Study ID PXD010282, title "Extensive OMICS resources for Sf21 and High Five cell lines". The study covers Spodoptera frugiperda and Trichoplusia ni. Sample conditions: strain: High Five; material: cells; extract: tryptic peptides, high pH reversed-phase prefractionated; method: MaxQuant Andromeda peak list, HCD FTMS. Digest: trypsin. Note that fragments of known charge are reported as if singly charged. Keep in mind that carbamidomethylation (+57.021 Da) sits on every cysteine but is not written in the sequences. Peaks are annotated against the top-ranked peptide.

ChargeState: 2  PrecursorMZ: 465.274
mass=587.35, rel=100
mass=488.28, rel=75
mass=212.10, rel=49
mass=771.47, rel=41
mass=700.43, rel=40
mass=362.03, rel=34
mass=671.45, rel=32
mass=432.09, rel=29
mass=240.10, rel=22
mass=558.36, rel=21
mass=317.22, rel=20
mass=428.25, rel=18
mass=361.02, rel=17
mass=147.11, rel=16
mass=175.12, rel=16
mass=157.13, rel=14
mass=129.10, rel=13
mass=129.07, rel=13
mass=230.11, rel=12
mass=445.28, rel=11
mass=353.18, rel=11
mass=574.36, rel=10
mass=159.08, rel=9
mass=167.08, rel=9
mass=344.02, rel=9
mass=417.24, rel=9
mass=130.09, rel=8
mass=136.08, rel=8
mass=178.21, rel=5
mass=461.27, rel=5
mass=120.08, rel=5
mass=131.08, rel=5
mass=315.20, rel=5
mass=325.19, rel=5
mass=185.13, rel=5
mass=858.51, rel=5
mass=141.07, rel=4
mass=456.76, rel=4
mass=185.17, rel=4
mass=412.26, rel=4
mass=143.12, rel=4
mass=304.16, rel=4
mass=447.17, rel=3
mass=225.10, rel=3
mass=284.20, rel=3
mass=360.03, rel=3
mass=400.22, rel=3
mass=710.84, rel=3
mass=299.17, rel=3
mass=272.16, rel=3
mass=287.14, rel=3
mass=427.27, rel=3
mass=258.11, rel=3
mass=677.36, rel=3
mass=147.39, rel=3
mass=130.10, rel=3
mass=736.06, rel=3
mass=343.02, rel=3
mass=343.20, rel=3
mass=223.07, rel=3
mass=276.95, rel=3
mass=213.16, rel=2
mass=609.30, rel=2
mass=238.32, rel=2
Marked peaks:
mz,ion
131.08,a(2)
141.07,b(2)-H2O
157.13,internal AL-CO
159.08,b(2)
175.12,y(1)
185.13,internal AL
185.17,internal LV-CO
212.10,b(3)-H2O
213.16,internal LV
230.11,b(3)
272.16,internal SAL
284.20,internal ALV
287.14,y(2)-NH3
304.16,y(2)
315.20,a(4)
325.19,b(4)-H2O
343.20,b(4)
400.22,y(3)-NH3
417.24,y(3)
456.76,prec-NH3²⁺
488.28,y(4)
587.35,y(5)
700.43,y(6)
771.47,y(7)
858.51,y(8)
Peptide call: ASALVALER - 99%
Modifications: none
Molecular formula: C40H72N12O13
Explained intensity: 53%
From protein: EIF-2-alpha kinase activator GCN1 (LOC113504678, A0A7E5WRW0)
Protein positions: 317-325